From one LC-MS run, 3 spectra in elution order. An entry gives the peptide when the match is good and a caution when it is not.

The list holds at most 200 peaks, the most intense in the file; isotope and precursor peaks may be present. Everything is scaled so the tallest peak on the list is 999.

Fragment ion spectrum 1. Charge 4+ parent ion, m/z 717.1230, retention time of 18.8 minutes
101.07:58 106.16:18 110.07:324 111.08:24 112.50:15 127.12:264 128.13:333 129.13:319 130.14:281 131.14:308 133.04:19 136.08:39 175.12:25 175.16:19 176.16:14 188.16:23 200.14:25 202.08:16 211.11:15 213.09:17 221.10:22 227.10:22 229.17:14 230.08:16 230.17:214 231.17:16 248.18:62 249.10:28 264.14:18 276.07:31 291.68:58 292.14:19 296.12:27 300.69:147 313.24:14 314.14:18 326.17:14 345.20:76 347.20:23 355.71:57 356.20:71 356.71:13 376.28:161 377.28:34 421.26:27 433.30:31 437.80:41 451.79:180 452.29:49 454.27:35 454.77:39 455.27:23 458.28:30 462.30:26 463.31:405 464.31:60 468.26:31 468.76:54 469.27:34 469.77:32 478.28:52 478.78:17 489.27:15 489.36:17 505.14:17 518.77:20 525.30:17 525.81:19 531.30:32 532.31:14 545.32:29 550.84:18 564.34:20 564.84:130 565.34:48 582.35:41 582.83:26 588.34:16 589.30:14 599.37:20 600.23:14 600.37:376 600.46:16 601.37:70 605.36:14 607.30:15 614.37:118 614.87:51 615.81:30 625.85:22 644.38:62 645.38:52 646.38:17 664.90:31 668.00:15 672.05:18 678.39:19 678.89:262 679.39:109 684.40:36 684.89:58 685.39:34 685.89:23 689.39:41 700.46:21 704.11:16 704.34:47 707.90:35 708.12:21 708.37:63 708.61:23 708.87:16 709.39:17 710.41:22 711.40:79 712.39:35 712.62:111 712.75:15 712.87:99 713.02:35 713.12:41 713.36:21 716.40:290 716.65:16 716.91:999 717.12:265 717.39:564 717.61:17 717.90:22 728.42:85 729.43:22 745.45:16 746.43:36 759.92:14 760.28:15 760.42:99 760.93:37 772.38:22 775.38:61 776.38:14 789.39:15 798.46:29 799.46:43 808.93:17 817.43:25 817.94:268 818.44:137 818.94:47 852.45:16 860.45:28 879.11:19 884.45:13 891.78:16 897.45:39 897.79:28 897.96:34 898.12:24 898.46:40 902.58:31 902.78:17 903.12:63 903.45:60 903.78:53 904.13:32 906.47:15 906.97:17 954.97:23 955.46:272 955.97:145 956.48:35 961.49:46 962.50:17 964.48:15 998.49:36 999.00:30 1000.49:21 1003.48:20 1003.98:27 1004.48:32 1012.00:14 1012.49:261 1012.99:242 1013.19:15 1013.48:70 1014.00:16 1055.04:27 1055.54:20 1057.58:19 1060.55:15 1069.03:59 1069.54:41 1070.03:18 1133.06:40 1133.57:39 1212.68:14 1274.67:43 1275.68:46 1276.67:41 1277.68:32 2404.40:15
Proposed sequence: (tmt)-DLSK(tmt)PEVEYDC(cam)DNLQHSK(tmt) at M+1
Chance of being right: 99%
Could also be: nothing close
Calculated mass: 2863.4631 Da
Intensity explained: 57%
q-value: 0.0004
Protein's organism: Gallus gallus
Marked peaks:
- imm Q, 101.07
- imm H, 110.07
- imm H M+1, 111.08
- reporter ion, 127.12
- reporter ion, 128.13
- reporter ion, 129.13
- reporter ion, 130.14
- reporter ion, 131.14
- imm C(cam), 133.04
- imm Y, 136.08
- int. DN-CO, 202.08
- int. PE, 227.10
- int. DN, 230.08
- cleaved tag, 230.17
- cleaved tag M+1, 231.17
- int. DC(cam), 276.07
- y(3)-H2O++, 291.68
- y(3)++, 300.69
- int. PEV, 326.17
- b(1), 345.20
- y(4)-H2O++, 355.71
- y(4)-NH3++, 356.20
- y(4)-NH3++ M+1, 356.71
- y(1), 376.28
- y(1) M+1, 377.28
- y(5)++, 421.26
- b(4)++, 451.79
- b(4)++ M+1, 452.29
- b(2), 458.28
- y(2), 463.31
- y(2) M+1, 464.31
- y(6)++, 478.28
- y(6)++ M+1, 478.78
- b(3), 545.32
- b(6)++, 564.84
- b(6)++ M+1, 565.34
- y(3)-H2O, 582.35
- y(3), 600.37
- y(3) M+1, 601.37
- b(7)-H2O++, 605.36
- b(7)++, 614.37
- b(7)++ M+1, 614.87
- y(8)++, 615.81
- b(8)++, 678.89
- b(8)++ M+1, 679.39
- y(4)-H2O, 710.41
- y(4)-NH3, 711.40
- precursor-NH3++++, 712.62
- precursor-NH3++++ M+1, 712.87
- precursor-NH3++++ M+2, 713.12
- y(4), 728.42
- y(4) M+1, 729.43
- b(9)++, 760.42
- b(10)-H2O++, 808.93
- b(10)++, 817.94
- b(10)++ M+1, 818.44
- b(10)++ M+2, 818.94
- b(4), 902.58
- b(12)++, 955.46
- b(12)++ M+1, 955.97
- b(13)-H2O++, 1003.48
- b(13)-H2O++ M+1, 1003.98
- b(13)-H2O++ M+2, 1004.48
- b(13)++, 1012.49
- b(13)++ M+1, 1012.99
- b(13)++ M+2, 1013.48
- b(14)++, 1069.03
- b(15)++, 1133.06
- b(15)++ M+1, 1133.57

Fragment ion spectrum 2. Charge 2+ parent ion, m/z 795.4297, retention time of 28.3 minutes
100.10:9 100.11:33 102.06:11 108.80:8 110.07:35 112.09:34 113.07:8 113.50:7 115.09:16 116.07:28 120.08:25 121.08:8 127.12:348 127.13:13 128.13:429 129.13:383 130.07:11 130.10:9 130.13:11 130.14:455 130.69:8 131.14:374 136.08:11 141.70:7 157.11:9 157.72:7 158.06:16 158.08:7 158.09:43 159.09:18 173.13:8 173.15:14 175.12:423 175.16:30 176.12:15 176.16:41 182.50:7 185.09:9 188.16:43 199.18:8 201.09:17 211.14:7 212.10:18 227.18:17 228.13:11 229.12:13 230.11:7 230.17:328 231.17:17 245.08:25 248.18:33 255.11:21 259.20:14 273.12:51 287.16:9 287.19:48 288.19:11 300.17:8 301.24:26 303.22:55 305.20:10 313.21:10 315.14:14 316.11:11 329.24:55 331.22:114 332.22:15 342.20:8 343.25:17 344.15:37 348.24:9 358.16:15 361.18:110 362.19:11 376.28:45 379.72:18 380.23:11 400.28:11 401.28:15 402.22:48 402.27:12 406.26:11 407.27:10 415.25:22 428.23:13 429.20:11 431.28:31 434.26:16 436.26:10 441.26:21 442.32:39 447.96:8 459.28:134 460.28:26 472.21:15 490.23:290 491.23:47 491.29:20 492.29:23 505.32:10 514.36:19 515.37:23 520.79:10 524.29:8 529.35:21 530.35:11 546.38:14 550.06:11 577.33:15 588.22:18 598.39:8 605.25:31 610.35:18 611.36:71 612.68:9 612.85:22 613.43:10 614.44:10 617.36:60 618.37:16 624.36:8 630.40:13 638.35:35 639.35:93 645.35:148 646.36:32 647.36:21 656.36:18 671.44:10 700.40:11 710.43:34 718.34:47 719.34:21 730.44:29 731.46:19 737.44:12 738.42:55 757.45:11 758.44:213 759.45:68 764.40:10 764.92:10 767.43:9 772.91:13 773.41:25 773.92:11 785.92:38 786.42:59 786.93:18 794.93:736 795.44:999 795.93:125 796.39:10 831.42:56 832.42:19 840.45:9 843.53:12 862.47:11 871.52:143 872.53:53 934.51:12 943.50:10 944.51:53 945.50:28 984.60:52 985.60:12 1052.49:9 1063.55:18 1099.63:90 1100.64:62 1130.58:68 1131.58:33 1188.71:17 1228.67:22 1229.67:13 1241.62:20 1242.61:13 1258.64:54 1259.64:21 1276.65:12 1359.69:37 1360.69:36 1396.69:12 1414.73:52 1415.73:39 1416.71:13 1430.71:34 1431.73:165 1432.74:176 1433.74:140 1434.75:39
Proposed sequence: (tmt)-TQWLIIDEADR at M+1
Chance of being right: 99%
Could also be: nothing close
Calculated mass: 1587.8460 Da
Intensity explained: 64%
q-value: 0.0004
Protein's organism: Gallus gallus
Marked peaks:
- imm E, 102.06
- imm R-NH3, 112.09
- reporter ion, 127.12
- reporter ion, 127.13
- reporter ion, 128.13
- reporter ion, 129.13
- reporter ion, 130.13
- reporter ion, 130.14
- reporter ion, 131.14
- y(1)-H2O, 157.11
- y(1)-NH3, 158.09
- imm W, 159.09
- y(1), 175.12
- y(1) M+1, 176.12
- int. LI-CO, 199.18
- int. EA, 201.09
- int. LI, 227.18
- int. ID, 229.12
- cleaved tag, 230.17
- cleaved tag M+1, 231.17
- int. DE, 245.08
- y(2)-NH3, 273.12
- int. WL, 300.17
- a(1), 303.22
- int. QW, 315.14
- int. DEA, 316.11
- b(1), 331.22
- b(1) M+1, 332.22
- int. IID, 342.20
- y(3)-NH3, 344.15
- int. IDE, 358.16
- y(3), 361.18
- y(3) M+1, 362.19
- int. QWL, 428.23
- int. IDEA, 429.20
- a(2), 431.28
- b(2)-H2O, 441.26
- b(2), 459.28
- b(2) M+1, 460.28
- y(4)-H2O, 472.21
- y(4), 490.23
- y(4) M+1, 491.23
- y(5)-NH3, 588.22
- y(5), 605.25
- a(3), 617.36
- b(3), 645.35
- b(3) M+1, 646.36
- b(3) M+2, 647.36
- y(6), 718.34
- y(6) M+1, 719.34
- a(4), 730.44
- b(4), 758.44
- b(4) M+1, 759.45
- precursor-H2O++, 785.92
- precursor-NH3++, 786.42
- precursor-NH3++ M+1, 786.93
- precursor++, 794.93
- y(7), 831.42
- y(7) M+1, 832.42
- a(5), 843.53
- b(5), 871.52
- b(5) M+1, 872.53
- y(8), 944.51
- b(6), 984.60
- b(6) M+1, 985.60
- b(7), 1099.63
- b(7) M+1, 1100.64
- y(9), 1130.58
- y(9) M+1, 1131.58
- b(8), 1228.67
- b(8) M+1, 1229.67
- y(10)-NH3, 1241.62
- y(10)-NH3 M+1, 1242.61
- y(10), 1258.64
- b(10), 1414.73
- b(10) M+1, 1415.73

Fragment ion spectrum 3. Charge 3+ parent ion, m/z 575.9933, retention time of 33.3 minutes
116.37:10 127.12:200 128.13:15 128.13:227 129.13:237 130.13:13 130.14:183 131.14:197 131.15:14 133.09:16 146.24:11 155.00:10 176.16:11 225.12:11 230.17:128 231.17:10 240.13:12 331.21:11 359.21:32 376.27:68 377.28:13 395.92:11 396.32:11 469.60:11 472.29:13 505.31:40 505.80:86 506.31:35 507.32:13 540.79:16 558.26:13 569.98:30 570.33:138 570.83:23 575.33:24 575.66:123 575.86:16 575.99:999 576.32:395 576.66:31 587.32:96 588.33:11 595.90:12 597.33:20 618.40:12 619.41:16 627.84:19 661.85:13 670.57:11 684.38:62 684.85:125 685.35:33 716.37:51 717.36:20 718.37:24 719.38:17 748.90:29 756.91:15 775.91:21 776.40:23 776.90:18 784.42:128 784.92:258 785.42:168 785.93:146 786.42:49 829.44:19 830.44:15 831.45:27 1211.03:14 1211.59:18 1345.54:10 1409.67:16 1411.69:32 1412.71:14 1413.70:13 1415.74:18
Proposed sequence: no peptide assigned

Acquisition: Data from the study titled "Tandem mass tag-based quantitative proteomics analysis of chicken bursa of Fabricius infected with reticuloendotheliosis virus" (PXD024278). The sample was prepared from Gallus gallus. Sample conditions: strain: specific-pathogen-free chicken; material: bursa of Fabricius; fraction: 8. The peptides come from proteins digested with trypsin. The mass spectrometer used was Q Exactive Plus, with HCD as the fragmentation method.